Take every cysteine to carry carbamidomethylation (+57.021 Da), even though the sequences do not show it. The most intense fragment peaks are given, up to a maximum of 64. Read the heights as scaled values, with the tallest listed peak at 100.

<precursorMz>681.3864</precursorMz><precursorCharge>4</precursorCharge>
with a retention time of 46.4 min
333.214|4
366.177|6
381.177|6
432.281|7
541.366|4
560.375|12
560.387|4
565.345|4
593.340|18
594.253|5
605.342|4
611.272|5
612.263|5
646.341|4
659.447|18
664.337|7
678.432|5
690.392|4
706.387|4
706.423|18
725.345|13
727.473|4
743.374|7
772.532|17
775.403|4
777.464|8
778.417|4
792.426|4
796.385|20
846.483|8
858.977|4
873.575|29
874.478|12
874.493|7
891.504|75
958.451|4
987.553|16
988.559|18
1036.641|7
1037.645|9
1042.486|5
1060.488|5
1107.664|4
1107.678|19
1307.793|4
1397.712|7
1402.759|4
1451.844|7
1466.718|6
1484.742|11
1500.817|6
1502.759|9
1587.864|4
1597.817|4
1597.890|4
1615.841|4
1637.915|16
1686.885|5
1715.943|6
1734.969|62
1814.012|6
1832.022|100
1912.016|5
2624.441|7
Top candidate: VKVQ[Deamidated]HIANPPADGSSIAYTLVKVVSK
Confidence: 85%
Competing matches: n/a
Modified residues: deamidation on Q4
Formula: C123H204N32O37
Monoisotopic mass: 2721.5065 Da
Share of listed intensity explained: 73%
Cleavages seen: 17 of 25
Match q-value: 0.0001
Observed mass: 2721.516 Da
Matched peaks:
m/z 333.214: y3
m/z 432.281: y4
m/z 560.375: y5
m/z 659.447: y6
m/z 772.532: y7
m/z 873.575: y8
m/z 1036.641: y9
m/z 1107.678: y10
m/z 1307.793: y12
m/z 1451.844: y14
m/z 1637.915: y16
m/z 1734.969: y17
m/z 1832.022: y18
m/z 593.340: b5
m/z 706.423: b6
m/z 777.464: b7
m/z 891.504: b8
m/z 988.559: b9
m/z 1502.759: b15
m/z 1615.841: b16
m/z 1686.885: b17
m/z 858.977: y17-H2O²⁺
m/z 1814.012: y18-H2O
m/z 874.478: b8-NH3
m/z 1397.712: b14-H2O
m/z 1484.742: b15-H2O
m/z 743.374: b15-NH3²⁺
m/z 1597.817: b16-H2O
m/z 565.345: a5
m/z 678.432: a6
m/z 366.177: internal-VQ[Deamidated]H
m/z 381.177: internal-PPAD

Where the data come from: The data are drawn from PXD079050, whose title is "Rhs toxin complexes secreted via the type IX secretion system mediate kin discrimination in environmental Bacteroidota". Sample origin: Chryseobacterium nematophagum. Conditions of this sample: material: culture supernatant (secreted proteins); genotype: wild type; time: overnight culture; extract: TCA precipitation. The digesting enzyme was trypsin. Mass spectrometer: timsTOF HT.